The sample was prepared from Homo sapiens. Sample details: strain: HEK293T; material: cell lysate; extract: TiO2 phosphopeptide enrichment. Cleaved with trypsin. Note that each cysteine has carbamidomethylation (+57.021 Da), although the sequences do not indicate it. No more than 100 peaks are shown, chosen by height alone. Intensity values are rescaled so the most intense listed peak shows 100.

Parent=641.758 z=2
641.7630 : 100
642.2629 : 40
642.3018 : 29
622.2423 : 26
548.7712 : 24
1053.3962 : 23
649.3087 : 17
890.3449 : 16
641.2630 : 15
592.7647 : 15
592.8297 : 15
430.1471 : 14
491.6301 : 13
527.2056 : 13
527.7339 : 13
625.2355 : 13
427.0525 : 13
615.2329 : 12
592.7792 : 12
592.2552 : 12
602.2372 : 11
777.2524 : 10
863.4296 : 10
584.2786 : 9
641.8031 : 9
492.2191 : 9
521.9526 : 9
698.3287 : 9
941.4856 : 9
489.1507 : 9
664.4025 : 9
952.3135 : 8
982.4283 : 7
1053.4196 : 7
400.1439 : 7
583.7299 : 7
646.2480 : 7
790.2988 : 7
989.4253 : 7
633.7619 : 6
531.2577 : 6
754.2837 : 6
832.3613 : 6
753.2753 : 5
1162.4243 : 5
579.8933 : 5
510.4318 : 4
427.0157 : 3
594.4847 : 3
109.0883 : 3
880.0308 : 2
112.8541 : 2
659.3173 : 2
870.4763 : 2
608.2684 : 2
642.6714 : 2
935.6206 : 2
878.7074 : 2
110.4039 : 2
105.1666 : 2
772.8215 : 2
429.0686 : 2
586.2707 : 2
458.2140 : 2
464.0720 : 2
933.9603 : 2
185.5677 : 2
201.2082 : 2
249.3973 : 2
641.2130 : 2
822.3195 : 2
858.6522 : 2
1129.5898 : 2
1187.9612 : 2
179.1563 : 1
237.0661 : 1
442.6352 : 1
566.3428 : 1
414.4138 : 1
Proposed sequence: TQYHMGY[+79.9663]FR - very high
Mods: phosphorylation on Y7 | Molecular formula: C55H76N15O17PS | Theoretical neutral mass: 1281.5002 Da | Bond coverage: 4 of 8 | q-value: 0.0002 | From protein: Histone PARylation factor 1 (HPF1, Q9NWY4) | Residues: 125-133 | Species: Homo sapiens | Residues the ladder does not order: T1-Q2, G6-R9
Marked peaks: 527.21 = y7^2; 592.76 = parent-H3PO4^2; 622.24 = y4; 641.76 = parent^2; 642.26 = parent^2+i; 753.28 = y5; 890.34 = y6; 1053.40 = y7